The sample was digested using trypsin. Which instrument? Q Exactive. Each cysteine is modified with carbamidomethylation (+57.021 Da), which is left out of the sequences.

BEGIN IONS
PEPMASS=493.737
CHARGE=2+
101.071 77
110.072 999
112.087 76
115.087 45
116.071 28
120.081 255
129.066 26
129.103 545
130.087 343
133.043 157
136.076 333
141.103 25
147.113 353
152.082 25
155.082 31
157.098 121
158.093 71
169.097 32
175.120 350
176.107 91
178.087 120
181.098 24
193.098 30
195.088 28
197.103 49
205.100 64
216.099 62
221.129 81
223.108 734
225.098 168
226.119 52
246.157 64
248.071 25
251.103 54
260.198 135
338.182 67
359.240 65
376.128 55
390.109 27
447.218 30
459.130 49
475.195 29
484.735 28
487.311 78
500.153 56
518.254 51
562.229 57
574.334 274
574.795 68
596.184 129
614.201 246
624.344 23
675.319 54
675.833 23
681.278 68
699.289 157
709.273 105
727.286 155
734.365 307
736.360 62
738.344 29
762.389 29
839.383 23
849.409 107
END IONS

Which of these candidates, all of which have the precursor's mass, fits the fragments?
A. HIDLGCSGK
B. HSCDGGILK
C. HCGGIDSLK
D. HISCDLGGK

It's B: HSCDGGILK.

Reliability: 0.99
Peak identities: 110.072 immonium H, 129.103 y1-H2O, 147.113 y1, 130.087 y1-NH3, 614.201 b6, 225.098 b2, 699.289 a7, 133.043 immonium C(cam), 727.286 b7, 260.198 y2, 596.184 b6-H2O, 849.409 y8, 709.273 b7-H2O, 500.153 b4, 197.103 a2, 762.389 y7, 484.735 precursor-H2O++, 390.109 internal CDGG